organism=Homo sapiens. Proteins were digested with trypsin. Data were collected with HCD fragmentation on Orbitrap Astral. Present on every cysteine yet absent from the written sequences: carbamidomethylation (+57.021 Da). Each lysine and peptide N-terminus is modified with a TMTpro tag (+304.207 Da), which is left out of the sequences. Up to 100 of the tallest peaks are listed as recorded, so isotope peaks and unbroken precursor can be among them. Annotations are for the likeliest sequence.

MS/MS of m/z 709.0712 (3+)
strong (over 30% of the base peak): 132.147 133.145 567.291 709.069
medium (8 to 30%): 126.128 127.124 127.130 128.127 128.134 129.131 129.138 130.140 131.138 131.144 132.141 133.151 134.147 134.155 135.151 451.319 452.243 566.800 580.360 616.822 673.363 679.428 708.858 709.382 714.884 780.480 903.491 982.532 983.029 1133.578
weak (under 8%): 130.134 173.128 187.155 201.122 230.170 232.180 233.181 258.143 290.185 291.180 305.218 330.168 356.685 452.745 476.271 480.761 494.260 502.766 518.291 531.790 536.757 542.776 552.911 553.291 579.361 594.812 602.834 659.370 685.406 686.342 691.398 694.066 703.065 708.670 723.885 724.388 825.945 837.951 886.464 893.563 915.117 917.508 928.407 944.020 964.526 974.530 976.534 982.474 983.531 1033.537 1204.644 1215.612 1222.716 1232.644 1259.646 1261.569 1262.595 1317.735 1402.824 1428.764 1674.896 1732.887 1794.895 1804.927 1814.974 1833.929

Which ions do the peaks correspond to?
ion	m/z
y1 +K	451.319
y2 +E	580.360
y3 +V	679.428
y4 +T	780.480
y5 +I	893.563
y8 +TEV	1222.716
b3 +TRE	691.398
b5 +PD	903.491
b5^2	452.243
b6^2 +T	502.766
b7 +E	1133.578
b7^2	567.291
b8 +V	1232.644
b8^2	616.822
b9^2 +I	673.363
b10^2 +T	723.885
b12 +VE	1674.896
b12^2	837.951
b5-NH3	886.464
b6-NH3^2	494.260
b8-NH3	1215.612
b10-H2O	1428.764
b10-H2O^2	714.884
a8	1204.644
prec-H2O^3	703.065
prec^3	709.069
TV-CO internal	173.128
TV internal	201.122
tag reporter	126.128
tag reporter	127.124
tag reporter	127.130
tag reporter	128.127
tag reporter	128.134
tag reporter	129.131
tag reporter	129.138
tag reporter	130.134
tag reporter	130.140
tag reporter	131.138
tag reporter	131.144
tag reporter	132.141
tag reporter	132.147
tag reporter	133.145
tag reporter	133.151
tag reporter	134.147
tag reporter	134.155
tag reporter	135.151
b5^2 M+1	452.745
b10^2 M+1	724.388

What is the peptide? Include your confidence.
TREPDTEVITVEK (0.99)

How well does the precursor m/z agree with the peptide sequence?
Calculation gives m/z 709.0714, hence an error of -0.3 ppm.